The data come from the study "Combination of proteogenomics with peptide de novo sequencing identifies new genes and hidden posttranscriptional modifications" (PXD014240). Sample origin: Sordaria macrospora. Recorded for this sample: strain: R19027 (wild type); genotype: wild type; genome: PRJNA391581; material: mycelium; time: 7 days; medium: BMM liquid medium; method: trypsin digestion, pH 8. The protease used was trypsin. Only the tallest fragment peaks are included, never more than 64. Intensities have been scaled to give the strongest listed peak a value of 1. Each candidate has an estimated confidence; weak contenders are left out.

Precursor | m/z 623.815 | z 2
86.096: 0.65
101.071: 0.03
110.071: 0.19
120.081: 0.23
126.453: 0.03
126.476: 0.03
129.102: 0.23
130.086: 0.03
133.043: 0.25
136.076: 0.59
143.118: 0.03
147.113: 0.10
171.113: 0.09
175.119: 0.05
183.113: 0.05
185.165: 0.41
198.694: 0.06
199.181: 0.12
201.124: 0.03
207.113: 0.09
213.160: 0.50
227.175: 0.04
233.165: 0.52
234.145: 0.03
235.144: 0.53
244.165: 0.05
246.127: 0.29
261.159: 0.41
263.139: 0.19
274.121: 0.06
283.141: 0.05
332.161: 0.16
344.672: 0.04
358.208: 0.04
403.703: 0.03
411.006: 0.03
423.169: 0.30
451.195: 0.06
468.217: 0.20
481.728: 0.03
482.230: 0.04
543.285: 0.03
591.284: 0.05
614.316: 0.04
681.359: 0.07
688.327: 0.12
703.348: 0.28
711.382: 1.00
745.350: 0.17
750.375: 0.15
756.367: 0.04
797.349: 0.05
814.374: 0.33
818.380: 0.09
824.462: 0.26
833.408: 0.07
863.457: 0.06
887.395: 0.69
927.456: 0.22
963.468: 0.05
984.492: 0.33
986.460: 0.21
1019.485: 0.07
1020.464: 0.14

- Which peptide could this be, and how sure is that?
  #1 YVC(cam)LPANANPK: 0.99

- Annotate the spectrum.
  86.096  immonium L/I
129.102  y1-18
130.086  y1-17
133.043  immonium C(cam)
136.076  immonium Y
147.113  y1
235.144  a2
244.165  y2
263.139  b2
283.141  int PAN
358.208  y3
423.169  b3
468.217  int PANAN
543.285  y5
711.382  y7
818.380  b7
824.462  y8
984.492  y9

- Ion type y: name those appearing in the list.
  y1, y2, y3, y5, y7, y8 and y9.